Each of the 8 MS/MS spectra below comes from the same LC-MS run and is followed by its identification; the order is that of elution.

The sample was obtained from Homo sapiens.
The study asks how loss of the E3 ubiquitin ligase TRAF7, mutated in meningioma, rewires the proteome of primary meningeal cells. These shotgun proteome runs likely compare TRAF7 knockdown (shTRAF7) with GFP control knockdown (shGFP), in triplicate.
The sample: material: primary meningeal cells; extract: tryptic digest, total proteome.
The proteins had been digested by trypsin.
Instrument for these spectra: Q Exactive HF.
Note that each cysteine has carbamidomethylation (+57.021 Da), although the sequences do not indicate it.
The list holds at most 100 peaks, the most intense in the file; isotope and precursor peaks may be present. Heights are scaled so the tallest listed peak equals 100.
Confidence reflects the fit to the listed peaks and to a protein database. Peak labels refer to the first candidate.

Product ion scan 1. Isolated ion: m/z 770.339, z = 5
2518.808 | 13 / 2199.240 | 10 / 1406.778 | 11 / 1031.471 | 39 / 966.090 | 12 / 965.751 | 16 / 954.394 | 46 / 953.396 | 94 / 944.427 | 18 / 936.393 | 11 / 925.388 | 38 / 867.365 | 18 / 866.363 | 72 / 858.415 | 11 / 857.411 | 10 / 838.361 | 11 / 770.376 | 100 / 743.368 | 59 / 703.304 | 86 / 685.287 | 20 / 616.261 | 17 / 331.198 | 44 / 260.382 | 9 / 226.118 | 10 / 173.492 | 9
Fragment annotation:
226.118: internal PQ
331.198: y(3)
616.261: b(6)
685.287: b(7)-H2O
703.304: b(7)
743.368: y(7)
857.411: y(8)
858.415: y(8) isotope
866.363: b(8)
867.365: b(8) isotope
944.427: y(9)
953.396: b(9)
954.394: b(9) isotope
965.751: y(27)³⁺
966.090: y(27)³⁺ isotope
1031.471: y(10)
Suggested sequence: ERDGGTSYSPQENSHNHSALHSSNSHSSNPSNNPSK (very likely)
Theoretical neutral mass: 3846.6563 Da
Explained intensity: 73%
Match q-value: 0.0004
From protein: WW domain-containing adapter protein with coiled-coil (WAC, Q9BTA9)
Order not fixed by the main ion series: E1-T6, P10-H26, P30-N33, P34-K36

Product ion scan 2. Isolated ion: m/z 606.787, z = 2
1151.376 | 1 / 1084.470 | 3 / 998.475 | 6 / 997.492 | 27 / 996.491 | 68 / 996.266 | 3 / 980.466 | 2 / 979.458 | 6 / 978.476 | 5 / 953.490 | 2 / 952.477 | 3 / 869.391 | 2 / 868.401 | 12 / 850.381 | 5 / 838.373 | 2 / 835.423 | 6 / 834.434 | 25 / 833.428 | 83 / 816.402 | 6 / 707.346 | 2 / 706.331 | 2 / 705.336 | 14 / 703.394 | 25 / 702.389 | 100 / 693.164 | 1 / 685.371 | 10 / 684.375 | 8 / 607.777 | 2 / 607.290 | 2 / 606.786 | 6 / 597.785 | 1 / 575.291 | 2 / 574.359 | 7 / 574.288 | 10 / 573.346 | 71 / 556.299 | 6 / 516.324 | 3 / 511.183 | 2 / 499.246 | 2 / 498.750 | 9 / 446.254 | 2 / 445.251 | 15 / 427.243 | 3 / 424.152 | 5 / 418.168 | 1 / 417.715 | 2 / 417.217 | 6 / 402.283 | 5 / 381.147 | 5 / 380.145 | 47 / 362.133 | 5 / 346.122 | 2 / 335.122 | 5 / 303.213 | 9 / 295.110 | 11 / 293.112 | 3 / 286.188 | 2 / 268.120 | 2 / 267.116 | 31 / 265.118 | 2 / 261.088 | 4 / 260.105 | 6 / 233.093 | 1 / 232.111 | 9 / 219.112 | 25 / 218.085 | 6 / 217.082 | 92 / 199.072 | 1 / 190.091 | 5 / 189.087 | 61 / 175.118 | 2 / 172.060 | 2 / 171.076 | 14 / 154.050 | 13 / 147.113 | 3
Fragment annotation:
147.113: y(1)
189.087: a(2)
190.091: a(2) isotope
199.072: b(2)-H2O
217.082: b(2)
218.085: b(2) isotope
233.093: internal ME-CO
261.088: internal ME
265.118: internal EY-CO
267.116: internal YM-CO
268.120: internal YM-CO isotope
286.188: y(2)-NH3
293.112: internal EY
295.110: internal YM
303.213: y(2)
362.133: b(3)-H2O
380.145: b(3)
381.147: b(3) isotope
402.283: y(3)
417.217: y(7)²⁺
417.715: y(7)²⁺ isotope
424.152: internal EYM
427.243: internal GNVR
498.750: y(8)²⁺
511.183: b(4)
516.324: y(4)
573.346: y(5)
597.785: p-H2O²⁺
606.786: p²⁺
607.290: p²⁺ isotope
684.375: y(6)-H2O
702.389: y(6)
703.394: y(6) isotope
816.402: y(7)-NH3
833.428: y(7)
834.434: y(7) isotope
978.476: y(8)-H2O
979.458: y(8)-NH3
980.466: y(8)-NH3 isotope
996.491: y(8)
997.492: y(8) isotope
Suggested sequence: SEYMEGNVRK (near certain)
Theoretical neutral mass: 1211.5605 Da
Explained intensity: 79%
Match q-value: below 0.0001
From protein: Aminopeptidase N (ANPEP, P15144)
Order not fixed by the main ion series: S1-E2

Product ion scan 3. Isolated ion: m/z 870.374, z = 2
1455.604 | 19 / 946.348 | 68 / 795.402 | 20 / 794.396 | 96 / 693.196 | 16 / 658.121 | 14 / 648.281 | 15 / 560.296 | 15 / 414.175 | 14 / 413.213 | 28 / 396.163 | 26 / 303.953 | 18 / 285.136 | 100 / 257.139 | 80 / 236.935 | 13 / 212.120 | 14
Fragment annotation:
257.139: a(2)
285.136: b(2)
396.163: b(3)-H2O
413.213: y(3)
414.175: b(3)
648.281: internal PHFHE
794.396: y(6)
795.402: y(6) isotope
946.348: b(8)
1455.604: y(12)
Suggested sequence: HFESQSDDPHFHEK (very likely)
Theoretical neutral mass: 1738.7336 Da
Explained intensity: 84%
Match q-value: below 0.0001
From protein: Caspase-7 (CASP7, P55210)
Order not fixed by the main ion series: H1-F2, S4-D8, P9-F11, H12-K14

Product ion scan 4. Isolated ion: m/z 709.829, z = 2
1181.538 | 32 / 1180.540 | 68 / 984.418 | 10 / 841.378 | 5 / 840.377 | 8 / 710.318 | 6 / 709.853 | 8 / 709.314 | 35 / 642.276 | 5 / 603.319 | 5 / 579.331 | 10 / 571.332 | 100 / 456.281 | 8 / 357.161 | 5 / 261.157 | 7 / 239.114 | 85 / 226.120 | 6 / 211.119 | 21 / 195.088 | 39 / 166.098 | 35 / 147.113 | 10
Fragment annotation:
147.113: y(1)
211.119: a(2)
239.114: b(2)
261.157: y(2)
357.161: internal PVC
984.418: y(8)
1180.540: y(10)
1181.538: y(10) isotope
Suggested sequence: HTPVCSFNSQNK (very likely)
Theoretical neutral mass: 1417.6408 Da
Explained intensity: 47%
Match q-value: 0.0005
From protein: Germinal-center associated nuclear protein (MCM3AP, O60318)
Order not fixed by the main ion series: H1-T2, P3-V4, C5-Q10

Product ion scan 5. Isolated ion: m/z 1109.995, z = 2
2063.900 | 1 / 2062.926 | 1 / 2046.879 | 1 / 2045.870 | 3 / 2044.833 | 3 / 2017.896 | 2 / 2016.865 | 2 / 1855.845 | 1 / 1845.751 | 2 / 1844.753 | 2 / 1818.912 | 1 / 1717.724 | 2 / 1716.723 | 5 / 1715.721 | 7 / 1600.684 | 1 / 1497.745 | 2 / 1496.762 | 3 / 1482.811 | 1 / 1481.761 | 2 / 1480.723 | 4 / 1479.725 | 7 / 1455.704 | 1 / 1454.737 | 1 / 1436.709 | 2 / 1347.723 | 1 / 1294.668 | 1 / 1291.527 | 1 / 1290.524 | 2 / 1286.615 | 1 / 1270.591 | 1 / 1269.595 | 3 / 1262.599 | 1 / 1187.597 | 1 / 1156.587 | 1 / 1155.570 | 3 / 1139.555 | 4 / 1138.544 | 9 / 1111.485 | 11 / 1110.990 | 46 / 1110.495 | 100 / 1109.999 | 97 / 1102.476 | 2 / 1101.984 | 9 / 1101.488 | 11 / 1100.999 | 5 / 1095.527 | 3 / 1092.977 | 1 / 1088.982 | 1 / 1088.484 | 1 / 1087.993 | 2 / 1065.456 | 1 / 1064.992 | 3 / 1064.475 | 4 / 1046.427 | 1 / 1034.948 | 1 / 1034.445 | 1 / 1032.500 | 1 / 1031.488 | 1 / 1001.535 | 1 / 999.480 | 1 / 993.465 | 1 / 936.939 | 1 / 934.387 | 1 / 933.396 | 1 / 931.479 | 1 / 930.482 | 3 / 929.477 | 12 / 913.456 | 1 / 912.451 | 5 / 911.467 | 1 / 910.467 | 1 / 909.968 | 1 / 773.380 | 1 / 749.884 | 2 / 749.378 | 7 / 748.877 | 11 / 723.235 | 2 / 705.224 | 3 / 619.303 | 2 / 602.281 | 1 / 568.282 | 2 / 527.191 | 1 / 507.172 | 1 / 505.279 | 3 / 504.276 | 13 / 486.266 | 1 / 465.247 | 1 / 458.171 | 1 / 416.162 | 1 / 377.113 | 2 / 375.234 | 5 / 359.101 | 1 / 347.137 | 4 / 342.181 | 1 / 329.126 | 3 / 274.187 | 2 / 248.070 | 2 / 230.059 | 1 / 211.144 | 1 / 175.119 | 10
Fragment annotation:
175.119: y(1)
211.144: internal PI
230.059: b(2)-H2O
248.070: b(2)
274.187: y(2)
329.126: b(3)-H2O
347.137: b(3)
359.101: internal CSE-H2O
375.234: y(3)
377.113: internal CSE
486.266: y(4)-H2O
504.276: y(4)
505.279: y(4) isotope
507.172: b(4)
568.282: internal PIMPE
602.281: y(5)-NH3
619.303: y(5)
705.224: b(6)-H2O
723.235: b(6)
748.877: y(13)²⁺
749.378: y(13)²⁺ isotope
749.884: y(13)²⁺ 2nd isotope
911.467: y(8)-H2O
912.451: y(8)-NH3
913.456: y(8)-NH3 isotope
929.477: y(8)
930.482: y(8) isotope
931.479: y(8) 2nd isotope
936.939: y(16)²⁺
1100.999: p-H2O²⁺
1101.488: p-NH3²⁺
1101.984: p-NH3²⁺ isotope
1102.476: p-NH3²⁺ 2nd isotope
1109.999: p²⁺
1110.495: p²⁺ isotope
1110.990: p²⁺ 2nd isotope
1111.485: p²⁺ 3rd isotope
1138.544: y(10)-NH3
1139.555: y(10)-NH3 isotope
1155.570: y(10)
1269.595: y(11)-NH3
1270.591: y(11)-NH3 isotope
1286.615: y(11)
1290.524: b(11)
1291.527: b(11) isotope
1479.725: y(13)-NH3
1480.723: y(13)-NH3 isotope
1496.762: y(13)
1600.684: b(14)
1715.721: b(15)
1716.723: b(15) isotope
1717.724: b(15) 2nd isotope
1844.753: b(16)
1845.751: b(16) isotope
1855.845: y(16)-NH3
Suggested sequence: CSVCSEPIMPEPGRDETVR (near certain)
Theoretical neutral mass: 2217.9817 Da
Explained intensity: 89%
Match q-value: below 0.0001
From protein: Zyxin (ZYX, Q15942)
Order not fixed by the main ion series: C1-S2, S5-E6, P7-I8, P10-E11, P12-R14

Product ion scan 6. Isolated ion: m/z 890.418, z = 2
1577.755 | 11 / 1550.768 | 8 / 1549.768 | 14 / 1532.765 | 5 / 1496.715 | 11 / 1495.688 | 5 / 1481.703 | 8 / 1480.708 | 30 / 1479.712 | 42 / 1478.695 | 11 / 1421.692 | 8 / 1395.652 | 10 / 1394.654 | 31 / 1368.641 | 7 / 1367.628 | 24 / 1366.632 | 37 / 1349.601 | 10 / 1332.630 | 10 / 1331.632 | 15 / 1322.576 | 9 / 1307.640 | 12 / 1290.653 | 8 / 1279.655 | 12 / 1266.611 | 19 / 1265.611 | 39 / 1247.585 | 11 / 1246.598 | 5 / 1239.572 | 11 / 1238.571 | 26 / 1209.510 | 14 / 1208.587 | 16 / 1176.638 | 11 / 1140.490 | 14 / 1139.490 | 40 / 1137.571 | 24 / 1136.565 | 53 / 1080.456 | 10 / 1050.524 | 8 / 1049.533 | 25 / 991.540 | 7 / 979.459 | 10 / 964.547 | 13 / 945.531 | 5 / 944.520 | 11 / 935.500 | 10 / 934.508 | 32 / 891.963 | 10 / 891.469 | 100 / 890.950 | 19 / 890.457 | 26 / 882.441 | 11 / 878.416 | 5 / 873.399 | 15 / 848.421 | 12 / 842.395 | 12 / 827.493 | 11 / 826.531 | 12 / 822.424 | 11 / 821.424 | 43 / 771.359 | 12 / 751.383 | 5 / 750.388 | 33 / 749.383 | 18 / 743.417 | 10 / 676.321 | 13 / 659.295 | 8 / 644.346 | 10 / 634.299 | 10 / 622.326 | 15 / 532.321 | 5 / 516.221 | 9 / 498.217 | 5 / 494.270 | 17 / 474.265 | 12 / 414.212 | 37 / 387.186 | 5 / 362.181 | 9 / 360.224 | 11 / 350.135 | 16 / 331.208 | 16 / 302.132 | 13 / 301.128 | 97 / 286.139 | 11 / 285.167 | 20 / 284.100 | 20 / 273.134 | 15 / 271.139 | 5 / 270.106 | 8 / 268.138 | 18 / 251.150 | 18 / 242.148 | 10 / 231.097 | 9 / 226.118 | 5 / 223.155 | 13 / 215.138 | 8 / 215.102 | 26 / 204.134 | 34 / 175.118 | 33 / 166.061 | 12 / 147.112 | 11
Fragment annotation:
175.118: y(1)
273.134: a(2)
301.128: b(2)
302.132: b(2) isotope
414.212: b(3)
659.295: y(5)-NH3
676.321: y(5)
878.416: y(7)
979.459: y(8)
1139.490: y(9)
1140.490: y(9) isotope
1238.571: y(10)
1239.572: y(10) isotope
1349.601: y(11)-NH3
1366.632: y(11)
1367.628: y(11) isotope
1368.641: y(11) 2nd isotope
1479.712: y(12)
1480.708: y(12) isotope
1481.703: y(12) 2nd isotope
Suggested sequence: YHIQVCTTTPCMLR (near certain)
Theoretical neutral mass: 1778.8266 Da
Explained intensity: 28%
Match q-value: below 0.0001
From protein: NADH dehydrogenase [ubiquinone] flavoprotein 2, mitochondrial (NDUFV2, P19404)
Order not fixed by the main ion series: Y1-H2, P10-L13

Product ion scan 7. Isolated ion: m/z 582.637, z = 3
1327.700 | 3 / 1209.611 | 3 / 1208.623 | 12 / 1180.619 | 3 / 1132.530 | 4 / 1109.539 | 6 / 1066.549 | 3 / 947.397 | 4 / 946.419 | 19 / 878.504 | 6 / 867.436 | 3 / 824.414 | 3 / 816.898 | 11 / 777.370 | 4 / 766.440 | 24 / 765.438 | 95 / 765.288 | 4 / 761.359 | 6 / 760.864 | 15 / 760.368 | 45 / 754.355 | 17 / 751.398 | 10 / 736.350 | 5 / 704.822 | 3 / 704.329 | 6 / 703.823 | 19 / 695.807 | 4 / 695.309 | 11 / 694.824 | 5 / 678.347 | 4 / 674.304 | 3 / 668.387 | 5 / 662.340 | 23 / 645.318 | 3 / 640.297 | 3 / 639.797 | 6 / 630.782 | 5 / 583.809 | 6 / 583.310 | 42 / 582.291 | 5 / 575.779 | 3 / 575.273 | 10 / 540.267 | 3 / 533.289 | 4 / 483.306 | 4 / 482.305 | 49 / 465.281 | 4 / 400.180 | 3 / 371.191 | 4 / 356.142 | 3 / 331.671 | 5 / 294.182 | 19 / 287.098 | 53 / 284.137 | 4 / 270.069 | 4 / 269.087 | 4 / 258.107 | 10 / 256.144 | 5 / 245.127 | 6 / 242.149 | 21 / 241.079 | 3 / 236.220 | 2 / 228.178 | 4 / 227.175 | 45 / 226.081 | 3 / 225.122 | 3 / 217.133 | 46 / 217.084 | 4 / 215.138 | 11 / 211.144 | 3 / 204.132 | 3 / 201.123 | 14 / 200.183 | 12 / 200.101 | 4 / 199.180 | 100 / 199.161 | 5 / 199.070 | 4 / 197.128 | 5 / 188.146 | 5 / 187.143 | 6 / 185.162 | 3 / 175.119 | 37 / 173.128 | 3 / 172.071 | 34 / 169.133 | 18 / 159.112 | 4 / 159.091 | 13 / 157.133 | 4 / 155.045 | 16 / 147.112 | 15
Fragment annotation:
159.091: imm. W
175.119: y(1)
199.180: a(2)
200.183: a(2) isotope
227.175: b(2)
228.178: b(2) isotope
242.149: internal IQ
258.107: internal QE
331.671: y(5)²⁺
371.191: internal IQE
533.289: y(4)
575.273: y(9)²⁺
575.779: y(9)²⁺ isotope
630.782: y(10)-H2O²⁺
639.797: y(10)²⁺
640.297: y(10)²⁺ isotope
645.318: y(5)-NH3
662.340: y(5)
694.824: y(11)-H2O²⁺
695.309: y(11)-NH3²⁺
695.807: y(11)-NH3²⁺ isotope
703.823: y(11)²⁺
704.329: y(11)²⁺ isotope
760.368: y(12)²⁺
760.864: y(12)²⁺ isotope
761.359: y(12)²⁺ 2nd isotope
765.438: b(7)-H2O
766.440: b(7)-H2O isotope
777.370: y(6)
816.898: y(13)²⁺
946.419: y(7)-NH3
1066.549: b(9)-H2O
1132.530: y(9)-NH3
Suggested sequence: LLIQESVWDEAMRR (near certain)
Theoretical neutral mass: 1744.8930 Da
Explained intensity: 52%
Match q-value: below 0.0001
From protein: Aldehyde dehydrogenase family 16 member A1 (ALDH16A1, Q8IZ83)
Order not fixed by the main ion series: S6-W8, A11-R13

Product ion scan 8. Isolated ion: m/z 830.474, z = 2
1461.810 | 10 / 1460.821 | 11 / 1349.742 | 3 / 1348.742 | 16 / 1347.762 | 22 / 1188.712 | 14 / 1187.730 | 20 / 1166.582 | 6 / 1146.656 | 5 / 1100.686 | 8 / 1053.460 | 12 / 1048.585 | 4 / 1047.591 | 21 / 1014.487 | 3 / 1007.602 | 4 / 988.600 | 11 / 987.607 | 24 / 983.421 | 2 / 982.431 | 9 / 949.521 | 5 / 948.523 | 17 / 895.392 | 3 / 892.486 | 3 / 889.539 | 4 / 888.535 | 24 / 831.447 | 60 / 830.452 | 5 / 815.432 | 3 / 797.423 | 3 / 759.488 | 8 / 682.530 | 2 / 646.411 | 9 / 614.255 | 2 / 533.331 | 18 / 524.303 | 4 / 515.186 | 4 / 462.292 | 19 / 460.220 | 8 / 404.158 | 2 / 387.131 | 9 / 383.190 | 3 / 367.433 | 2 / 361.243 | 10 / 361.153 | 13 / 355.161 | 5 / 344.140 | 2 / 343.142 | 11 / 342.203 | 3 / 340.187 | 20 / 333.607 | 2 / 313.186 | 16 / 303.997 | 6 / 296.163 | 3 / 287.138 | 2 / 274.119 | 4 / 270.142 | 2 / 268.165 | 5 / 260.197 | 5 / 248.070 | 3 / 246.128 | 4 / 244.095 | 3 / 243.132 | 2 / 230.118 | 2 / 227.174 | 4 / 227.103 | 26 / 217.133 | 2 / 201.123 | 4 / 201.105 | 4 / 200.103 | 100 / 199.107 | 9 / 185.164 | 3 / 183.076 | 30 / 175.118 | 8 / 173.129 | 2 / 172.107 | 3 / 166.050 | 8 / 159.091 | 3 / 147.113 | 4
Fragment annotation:
147.113: y(1)
172.107: a(2)
173.129: internal SL-CO
183.076: b(2)-NH3
200.103: b(2)
201.105: b(2) isotope
201.123: internal SL
227.174: internal LL
243.132: internal EL
246.128: internal IC-CO
248.070: internal CS
260.197: y(2)
274.119: internal IC
296.163: b(3)-NH3
313.186: b(3)
342.203: internal LVE
343.142: internal ICS-H2O
361.153: internal ICS
361.243: y(3)
460.220: internal CSLV
462.292: y(4)
533.331: y(5)
646.411: y(6)
759.488: y(7)
888.535: y(8)
889.539: y(8) isotope
987.607: y(9)
1100.686: y(10)
1187.730: y(11)
1347.762: y(12)
1460.821: y(13)
Suggested sequence: AQICSLVELLATTLK (near certain)
Theoretical neutral mass: 1658.9277 Da
Explained intensity: 53%
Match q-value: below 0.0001
From protein: Conserved oligomeric Golgi complex subunit 1 (COG1, Q8WTW3)
Order not fixed by the main ion series: A1-Q2